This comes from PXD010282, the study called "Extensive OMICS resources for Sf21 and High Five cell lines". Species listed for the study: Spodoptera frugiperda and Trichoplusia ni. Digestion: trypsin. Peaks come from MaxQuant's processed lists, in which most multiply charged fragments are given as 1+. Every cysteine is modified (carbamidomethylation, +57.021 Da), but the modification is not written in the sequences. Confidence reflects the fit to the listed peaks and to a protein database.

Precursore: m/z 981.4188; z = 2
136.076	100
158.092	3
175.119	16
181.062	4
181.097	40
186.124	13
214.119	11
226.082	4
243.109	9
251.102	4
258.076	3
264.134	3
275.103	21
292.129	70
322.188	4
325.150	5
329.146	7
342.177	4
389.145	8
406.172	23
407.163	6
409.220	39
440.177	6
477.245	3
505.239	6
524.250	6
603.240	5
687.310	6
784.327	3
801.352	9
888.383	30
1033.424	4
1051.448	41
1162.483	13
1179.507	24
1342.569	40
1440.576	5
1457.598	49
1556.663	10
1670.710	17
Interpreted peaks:
175.119 → y1
322.188 → y2
409.220 → y3
524.250 → y4
687.310 → y5
801.352 → y6
888.383 → y7
1051.448 → y8
1179.507 → y9
1342.569 → y10
1457.598 → y11
1556.663 → y12
1670.710 → y13
292.129 → b2
406.172 → b3
505.239 → b4
158.092 → y1-NH3
784.327 → y6-NH3
1162.483 → y9-NH3
1440.576 → y11-NH3
275.103 → b2-NH3
389.145 → b3-NH3
603.240 → b5-NH3
264.134 → a2
477.245 → a4
186.124 → internal-NV-CO
214.119 → internal-NV
243.109 → internal-QN
251.102 → internal-YS
329.146 → internal-NVD
342.177 → internal-QNV
136.076 → Imm-Y
Likeliest peptide: YQNVDYQYSNYDSFR, secure
Share of listed intensity explained: 89%
Bond coverage: 13 of 14
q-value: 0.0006